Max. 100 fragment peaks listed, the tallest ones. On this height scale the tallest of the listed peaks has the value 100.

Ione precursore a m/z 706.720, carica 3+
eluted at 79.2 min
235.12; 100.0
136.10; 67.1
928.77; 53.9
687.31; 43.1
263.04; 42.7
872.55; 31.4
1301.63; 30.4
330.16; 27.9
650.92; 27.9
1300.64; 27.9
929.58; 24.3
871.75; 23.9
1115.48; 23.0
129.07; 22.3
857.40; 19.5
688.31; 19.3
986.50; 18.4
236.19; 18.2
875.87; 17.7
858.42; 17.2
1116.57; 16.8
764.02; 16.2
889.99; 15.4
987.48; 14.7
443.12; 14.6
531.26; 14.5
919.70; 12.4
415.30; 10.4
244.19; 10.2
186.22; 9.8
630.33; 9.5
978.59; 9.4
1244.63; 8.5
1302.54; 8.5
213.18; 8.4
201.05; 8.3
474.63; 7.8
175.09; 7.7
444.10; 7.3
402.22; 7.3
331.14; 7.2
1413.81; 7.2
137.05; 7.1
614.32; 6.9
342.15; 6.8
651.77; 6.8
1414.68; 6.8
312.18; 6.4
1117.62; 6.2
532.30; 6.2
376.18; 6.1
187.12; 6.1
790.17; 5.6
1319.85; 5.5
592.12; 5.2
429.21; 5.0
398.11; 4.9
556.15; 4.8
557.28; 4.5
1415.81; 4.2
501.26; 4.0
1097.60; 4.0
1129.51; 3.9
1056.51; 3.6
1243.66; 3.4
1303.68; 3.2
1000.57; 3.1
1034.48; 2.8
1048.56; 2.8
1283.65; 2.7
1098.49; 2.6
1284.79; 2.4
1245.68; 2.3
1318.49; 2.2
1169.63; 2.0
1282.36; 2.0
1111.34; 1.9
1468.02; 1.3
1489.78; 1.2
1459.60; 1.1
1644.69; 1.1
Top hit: YVLTDIIGKEEGIGVENLR
Reliability: 99%
Mods: none
Monoisotopic mass: 2117.1368 Da
Explained intensity: 60%
Backbone bonds with an ion: 15 of 18
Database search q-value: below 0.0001
Organism: Xenopus laevis
Precursor neutral mass: 2117.138 Da
Order not fixed by the main ion series: Y1-V2, T4-D5, N17-L18
Annotation:
- 235.12: a2
- 136.10: Y immonium
- 928.77: y17(2+)
- 687.31: y6
- 263.04: b2
- 650.92: y12(2+) or b12-H2O(2+)
- 1300.64: y12
- 871.75: y16(2+)
- 1115.48: y10
- 857.40: y8
- 688.31: y6 iso1
- 986.50: y9
- 1116.57: y10 iso1
- 764.02: y14(2+)
- 987.48: y9 iso1
- 531.26: y4
- 919.70: y17-H2O(2+)
- 415.30: y11(3+)
- 630.33: y5
- 1244.63: b11-NH3
- 175.09: y1
- 402.22: y3
- 1413.81: y13
- 532.30: y4 iso1
- 376.18: b3
- 592.12: b5
- 429.21: y8(2+)
- 1283.65: y12-NH3
- 1284.79: y12-NH3 iso1
- 1245.68: b11-NH3 iso1
- 1318.49: b12

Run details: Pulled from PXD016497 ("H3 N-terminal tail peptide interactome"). Source organism: Xenopus laevis. The sample: material: egg extract; extract: biotinylated H3.3 N-terminal tail peptide pull-down, streptavidin beads. Enzyme used for proteolysis: trypsin. Recorded with HCD fragmentation (instrument: Orbitrap Fusion). Fragment m/z values are accurate only to about 0.5.